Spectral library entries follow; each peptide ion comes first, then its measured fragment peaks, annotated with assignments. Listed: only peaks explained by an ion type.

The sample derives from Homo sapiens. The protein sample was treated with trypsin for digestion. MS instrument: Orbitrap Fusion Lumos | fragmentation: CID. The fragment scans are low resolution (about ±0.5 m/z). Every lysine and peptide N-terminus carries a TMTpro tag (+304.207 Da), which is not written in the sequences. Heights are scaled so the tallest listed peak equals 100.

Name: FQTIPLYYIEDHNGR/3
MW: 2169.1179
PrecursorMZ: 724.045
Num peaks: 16
483.23 12 y4
580.50 16 b2
584.01 29 y9++
598.30 15 y5
653.35 13 a3
663.44 20 b3-H2O
681.41 25 b3
689.08 100 y11++
766.47 14 a4
776.48 18 b4-H2O
794.56 80 b4
795.53 28 b4 isotope
840.42 23 y7
1003.51 21 y8
1376.67 19 y11
1377.66 17 y11 isotope
Estimated probability: 99%

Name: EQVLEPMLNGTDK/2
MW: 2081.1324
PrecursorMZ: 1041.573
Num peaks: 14
434.26 19 b1
451.35 47 y1
562.32 26 b2
661.44 29 b3
724.55 12 y4
774.46 38 b4
838.43 18 y5
903.55 100 b5
1162.67 14 y8-NH3
1179.65 78 y8
1291.68 17 y9-NH3
1308.63 25 y9
1421.89 18 y10
1631.83 14 b12
Estimated probability: 99%

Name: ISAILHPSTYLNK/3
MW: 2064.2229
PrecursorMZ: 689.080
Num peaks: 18
451.37 100 y1
452.30 10 y1 isotope
470.43 28 b6++
562.41 14 b8++
563.83 36 y7++
565.41 32 y2
576.39 15 b3
603.91 14 b9-H2O++
678.51 18 y3
802.57 52 b5
803.52 19 b5 isotope
807.75 37 b12++
841.58 13 y4
939.64 33 b6
940.60 13 b6 isotope
942.59 10 y5
1126.61 39 y7
1127.65 13 y7 isotope
Estimated probability: 99%